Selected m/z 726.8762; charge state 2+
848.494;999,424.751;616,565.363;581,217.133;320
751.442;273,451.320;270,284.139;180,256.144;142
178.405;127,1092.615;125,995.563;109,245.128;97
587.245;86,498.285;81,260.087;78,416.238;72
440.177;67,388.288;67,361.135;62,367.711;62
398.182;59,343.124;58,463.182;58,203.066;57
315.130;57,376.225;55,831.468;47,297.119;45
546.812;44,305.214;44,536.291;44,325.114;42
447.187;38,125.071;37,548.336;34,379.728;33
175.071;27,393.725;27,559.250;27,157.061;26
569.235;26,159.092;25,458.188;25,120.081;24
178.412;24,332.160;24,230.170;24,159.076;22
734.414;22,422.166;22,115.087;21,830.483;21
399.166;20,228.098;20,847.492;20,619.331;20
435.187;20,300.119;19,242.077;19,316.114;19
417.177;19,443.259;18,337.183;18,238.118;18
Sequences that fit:
1. SDGTPFPWNK[TMTpro] - 0.99
Formula: C61[13C]7H98N14[15N]2O19
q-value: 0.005
Organism: Homo sapiens
Order not shown by the fragments: S1-D2
Peak annotations:
451.320: y1
565.363: y2
751.442: y3
848.494: y4
995.563: y5
498.285: y5²⁺
1092.615: y6
546.812: y6²⁺
203.066: b2
260.087: b3
361.135: b4
458.188: b5
548.336: y2-NH3
734.414: y3-NH3
830.483: y4-H2O
831.468: y4-NH3
242.077: b3-H2O
343.124: b4-H2O
440.177: b5-H2O
587.245: b6-H2O
175.071: a2
159.076: internal GT
217.133: internal PF-CO
245.128: internal PF
256.144: internal PW-CO
284.139: internal PW
398.182: internal PWN
120.081: immonium F
159.092: immonium W
305.214: cleaved tag

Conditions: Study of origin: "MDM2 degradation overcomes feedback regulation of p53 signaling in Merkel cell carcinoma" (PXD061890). Derived from Homo sapiens. Proteolytic enzyme: trypsin. Spectra were acquired by HCD fragmentation; the instrument was Orbitrap Fusion Lumos.